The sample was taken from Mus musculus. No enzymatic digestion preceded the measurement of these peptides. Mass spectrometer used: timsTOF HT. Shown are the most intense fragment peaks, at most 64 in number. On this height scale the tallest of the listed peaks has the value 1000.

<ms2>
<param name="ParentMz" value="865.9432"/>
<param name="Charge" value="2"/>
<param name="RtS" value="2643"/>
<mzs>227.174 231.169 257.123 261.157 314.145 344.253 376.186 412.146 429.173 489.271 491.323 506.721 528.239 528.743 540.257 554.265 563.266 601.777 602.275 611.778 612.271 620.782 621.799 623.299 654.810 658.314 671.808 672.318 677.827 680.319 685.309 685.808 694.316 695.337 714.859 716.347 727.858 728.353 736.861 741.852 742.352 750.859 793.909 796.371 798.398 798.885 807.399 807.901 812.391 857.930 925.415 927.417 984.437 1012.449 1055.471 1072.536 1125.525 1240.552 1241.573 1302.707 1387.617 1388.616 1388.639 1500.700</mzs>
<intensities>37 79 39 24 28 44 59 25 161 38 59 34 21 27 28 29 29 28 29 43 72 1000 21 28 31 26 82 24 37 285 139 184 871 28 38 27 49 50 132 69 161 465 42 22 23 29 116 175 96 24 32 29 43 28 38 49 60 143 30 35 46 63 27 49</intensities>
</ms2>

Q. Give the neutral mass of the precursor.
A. First m/z − 1.00728, then × 2: 1729.872 Da.

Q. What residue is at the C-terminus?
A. Valine, symbol V.

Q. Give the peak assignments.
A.
231.17: y2 +LV
344.25: y3 +L
491.32: y4 +F
1302.71: y11
257.12: b3 +NAA
314.15: b4 +G
429.17: b5 +D
796.37: b8 +PNR
925.42: b9 +E
1012.45: b10 +S
506.72: b10^2+
1125.53: b11 +L
563.27: b11^2+
1240.55: b12 +D
620.78: b12^2+
1387.62: b13 +F
694.32: b13^2+
1500.70: b14 +L
750.86: b14^2+
807.40: b15^2+ +L
412.15: b5-NH3
554.27: b11-H2O^2+
611.78: b12-H2O^2+
612.27: b12-NH3^2+
685.31: b13-H2O^2+
685.81: b13-NH3^2+
741.85: b14-H2O^2+
742.35: b14-NH3^2+
798.40: b15-H2O^2+
798.89: b15-NH3^2+
227.17: internal-LL
261.16: internal-FL
376.19: internal-LDF
489.27: internal-LDFL
807.90: b15^2+ isotope
1388.62: b13 isotope

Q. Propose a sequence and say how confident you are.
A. NAAGDPNRESLDFLLV
Estimated probability: 99%

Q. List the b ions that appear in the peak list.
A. b3, b4, b5, b8, b9, b10, b11, b12, b13, b14 and b15.

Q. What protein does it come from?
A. Islet amyloid polypeptide (Iapp, P12968), residues 78 to 93.